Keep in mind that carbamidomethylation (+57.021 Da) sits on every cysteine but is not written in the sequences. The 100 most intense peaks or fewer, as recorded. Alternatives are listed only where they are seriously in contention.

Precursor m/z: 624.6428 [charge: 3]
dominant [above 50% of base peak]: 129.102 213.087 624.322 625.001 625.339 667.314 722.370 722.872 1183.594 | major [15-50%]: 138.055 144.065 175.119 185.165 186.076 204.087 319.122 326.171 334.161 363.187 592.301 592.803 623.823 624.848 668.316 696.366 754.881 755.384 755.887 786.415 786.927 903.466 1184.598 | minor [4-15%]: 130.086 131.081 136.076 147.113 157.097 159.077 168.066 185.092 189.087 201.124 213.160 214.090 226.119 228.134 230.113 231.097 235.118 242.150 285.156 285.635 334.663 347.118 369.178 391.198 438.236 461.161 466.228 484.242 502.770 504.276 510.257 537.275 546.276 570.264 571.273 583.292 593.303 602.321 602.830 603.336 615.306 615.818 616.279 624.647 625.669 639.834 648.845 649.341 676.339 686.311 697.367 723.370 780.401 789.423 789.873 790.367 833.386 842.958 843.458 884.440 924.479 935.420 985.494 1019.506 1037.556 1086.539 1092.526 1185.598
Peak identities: y1 (175.119); y4 (570.264); y4(2+) (285.635); y5 (667.314); y5(2+) (334.161); y6 (780.401); y13(3+) (537.275); b3 (391.198); b4 (504.276); b9 (1092.526); b5-NH3 (615.306); y5(2+)+i (334.663); y5+i (668.316)
Rank 1: FDKLQTETEIPHEER
Posterior probability: 90%
Modified residues: none; Precursor error: +0.2 ppm; Bond coverage: 7 of 14; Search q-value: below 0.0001; Stretches of unproven order: F1-D2, Q5-E9, H12-E14

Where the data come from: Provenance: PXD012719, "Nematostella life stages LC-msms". Organism of origin: Nematostella vectensis. Peptides were produced with trypsin as the protease. Spectra were recorded on Q Exactive using HCD fragmentation.